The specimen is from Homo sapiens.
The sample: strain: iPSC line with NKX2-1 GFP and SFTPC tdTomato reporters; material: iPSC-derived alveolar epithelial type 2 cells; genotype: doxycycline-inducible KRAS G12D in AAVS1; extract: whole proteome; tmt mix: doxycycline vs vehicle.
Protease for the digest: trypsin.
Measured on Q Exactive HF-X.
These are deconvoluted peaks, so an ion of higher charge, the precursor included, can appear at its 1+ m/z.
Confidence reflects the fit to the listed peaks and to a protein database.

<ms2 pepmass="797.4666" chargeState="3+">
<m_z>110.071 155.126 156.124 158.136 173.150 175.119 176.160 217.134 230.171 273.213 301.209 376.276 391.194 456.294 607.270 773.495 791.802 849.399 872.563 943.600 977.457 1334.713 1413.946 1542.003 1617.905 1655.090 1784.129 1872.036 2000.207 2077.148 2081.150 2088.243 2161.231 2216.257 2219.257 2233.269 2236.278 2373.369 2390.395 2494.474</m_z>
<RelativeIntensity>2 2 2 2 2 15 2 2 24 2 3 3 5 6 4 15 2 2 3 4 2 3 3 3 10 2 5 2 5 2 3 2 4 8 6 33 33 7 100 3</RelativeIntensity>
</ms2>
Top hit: [TMT6plex]-AK[TMT6plex]DVAIK[TMT6plex]QIESESER
How sure: high
Mods: a TMT 6/10/11-plex tag on the N-terminus, a TMT 6/10/11-plex tag on K2 and a TMT 6/10/11-plex tag on K7; Molecular formula: C95[13C]12H183N24[15N]3O33; Error: -0.2 ppm; Organism: Homo sapiens; Precursor neutral mass: 2389.378 Da; Order not fixed by the main ion series: K2-D3, S11-E12, S13-E14
Peak labels: 175.12 (y1) | 230.17 (cleaved tag) | 273.21 (a1) | 301.21 (b1) | 391.19 (y3) | 607.27 (y5) | 773.50 (b3) | 849.40 (y7) | 872.56 (b4) | 943.60 (b5) | 977.46 (y8) | 1334.71 (y9) | 1413.95 (b7) | 1542.00 (b8) | 1617.91 (y12) | 1655.09 (b9) | 1784.13 (b10) | 2000.21 (b12) | 2390.40 (prec)